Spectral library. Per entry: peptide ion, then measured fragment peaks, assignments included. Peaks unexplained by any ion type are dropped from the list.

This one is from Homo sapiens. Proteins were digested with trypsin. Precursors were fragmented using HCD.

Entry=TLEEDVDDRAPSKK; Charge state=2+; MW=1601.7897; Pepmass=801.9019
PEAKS
MZ=129.102|INT=32 y1-H2O
MZ=130.086|INT=8 y1-NH3
MZ=147.113|INT=19 y1
MZ=187.144|INT=100 a2
MZ=215.139|INT=40 b2
MZ=259.092|INT=7 internal EE
MZ=313.190|INT=4 internal PSK
MZ=362.237|INT=5 y3
MZ=459.295|INT=9 y4
MZ=473.231|INT=6 b4
MZ=588.256|INT=7 b5
MZ=630.316|INT=5 y11++
MZ=686.432|INT=25 y6
MZ=694.834|INT=40 y12++
MZ=751.384|INT=6 y13++
MZ=792.898|INT=45 prec-H2O++
MZ=916.487|INT=18 y8
MZ=1015.556|INT=18 y9
MZ=1130.573|INT=17 y10
MZ=1144.511|INT=10 b10
MZ=1259.611|INT=18 y11
MZ=1388.652|INT=29 y12
MZ=1456.695|INT=9 b13
END
Confidence: 99%

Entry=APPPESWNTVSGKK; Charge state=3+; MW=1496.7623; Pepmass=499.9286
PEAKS
MZ=129.102|INT=24 y1-H2O
MZ=141.102|INT=58 a2
MZ=147.113|INT=9 y1
MZ=159.092|INT=6 W immonium
MZ=169.097|INT=33 b2
MZ=186.124|INT=3 internal GK
MZ=187.108|INT=13 internal VS
MZ=195.113|INT=3 internal PP
MZ=199.107|INT=2 internal PE-CO
MZ=227.102|INT=3 internal PE
MZ=273.154|INT=3 internal SGK
MZ=419.261|INT=20 y4
MZ=421.206|INT=2 internal PPPE
MZ=476.249|INT=7 y13+++
MZ=508.240|INT=2 internal PPPES
MZ=518.329|INT=10 y5
MZ=561.266|INT=2 b6-H2O
MZ=607.810|INT=3 y11-H2O++
MZ=616.815|INT=22 y11++
MZ=619.378|INT=9 y6
MZ=656.336|INT=7 y12-H2O++
MZ=656.835|INT=11 y12-NH3++
MZ=665.343|INT=100 y12++
MZ=713.867|INT=3 y13++
MZ=733.418|INT=3 y7
MZ=1006.531|INT=2 y9
MZ=1232.618|INT=3 y11
END
Confidence: 99%

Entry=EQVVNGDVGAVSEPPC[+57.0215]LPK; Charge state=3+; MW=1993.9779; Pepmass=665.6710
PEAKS
MZ=102.056|INT=20 a1
MZ=129.103|INT=20 y1-H2O
MZ=130.087|INT=10 y1-NH3
MZ=133.044|INT=21 C(cam) immonium
MZ=147.114|INT=22 y1
MZ=226.155|INT=8 y2-H2O
MZ=240.100|INT=21 b2-H2O
MZ=244.167|INT=30 y2
MZ=339.168|INT=26 b3-H2O
MZ=355.146|INT=14 internal PPC[+57.0215]
MZ=356.199|INT=34 y6++
MZ=386.172|INT=7 internal VNGD
MZ=438.237|INT=11 b4-H2O
MZ=468.230|INT=21 internal PPC[+57.0215]L
MZ=614.338|INT=15 y5
MZ=711.390|INT=100 y6
MZ=742.341|INT=16 b7
MZ=840.438|INT=8 y7
MZ=898.435|INT=14 b9
MZ=927.466|INT=37 y8
MZ=969.467|INT=10 b10
END
Confidence: 99%

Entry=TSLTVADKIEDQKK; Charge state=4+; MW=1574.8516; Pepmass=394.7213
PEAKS
MZ=129.102|INT=68 y1-H2O
MZ=130.087|INT=17 y1-NH3
MZ=147.113|INT=33 y1
MZ=161.092|INT=53 a2
MZ=189.087|INT=34 b2
MZ=193.624|INT=29 y3-NH3++
MZ=284.160|INT=17 b3-H2O
MZ=302.171|INT=7 b3
MZ=385.209|INT=16 b4-H2O
MZ=385.256|INT=16 y3-H2O
MZ=386.237|INT=14 y3-NH3
MZ=403.218|INT=12 b4
MZ=403.266|INT=27 y3
MZ=428.250|INT=12 internal ADKI
MZ=444.761|INT=21 y7++
MZ=502.275|INT=18 y8++
MZ=537.793|INT=100 y9++
MZ=587.327|INT=63 y10++
MZ=637.850|INT=77 y11++
MZ=647.335|INT=24 y5
MZ=760.419|INT=32 y6
MZ=1074.581|INT=12 y9
MZ=1075.586|INT=13 y9 13C
END
Confidence: 99%